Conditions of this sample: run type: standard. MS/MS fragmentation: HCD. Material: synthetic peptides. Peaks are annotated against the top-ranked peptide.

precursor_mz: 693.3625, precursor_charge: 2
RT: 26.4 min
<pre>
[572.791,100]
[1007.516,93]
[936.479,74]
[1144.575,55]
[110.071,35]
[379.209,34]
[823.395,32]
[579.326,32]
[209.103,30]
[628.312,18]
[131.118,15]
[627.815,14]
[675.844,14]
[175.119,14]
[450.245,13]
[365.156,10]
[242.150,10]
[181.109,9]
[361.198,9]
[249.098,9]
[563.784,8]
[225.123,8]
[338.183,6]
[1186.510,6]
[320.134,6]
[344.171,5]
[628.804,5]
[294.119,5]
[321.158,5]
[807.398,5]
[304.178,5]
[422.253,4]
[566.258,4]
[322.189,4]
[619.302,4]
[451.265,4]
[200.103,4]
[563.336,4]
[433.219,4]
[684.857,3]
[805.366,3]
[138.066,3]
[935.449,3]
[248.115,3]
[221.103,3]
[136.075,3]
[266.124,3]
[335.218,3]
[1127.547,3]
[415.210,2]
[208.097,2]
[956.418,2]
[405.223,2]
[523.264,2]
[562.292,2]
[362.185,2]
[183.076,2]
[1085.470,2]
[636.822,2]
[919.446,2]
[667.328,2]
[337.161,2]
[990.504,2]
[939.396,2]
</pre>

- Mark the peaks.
  immonium H 110.071, immonium Y 136.075, y1 175.119, int(HA-CO) 181.109, int(HA) 209.103, b2-NH3 225.123, b2 242.150, int(QH) 266.124, y2-NH3 321.158, int(HAL) 322.189, int(QHA) 337.161, y2 338.183, b3-H2O 361.198, b3-NH3 362.185, b3 379.209, a4 422.253, b4-NH3 433.219, b4 450.245, y3 451.265, y9-H2O^2+ 563.784, y9^2+ 572.791, y4 579.326, y10-H2O^2+ 627.815, y10-NH3^2+ 628.312, y10^2+ 636.822, b7 807.398, y6 823.395, y7-NH3 919.446, y7 936.479, y8 1007.516, y9-NH3 1127.547, y9 1144.575

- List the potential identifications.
  LQHALEDQIYR (confidence 0.99)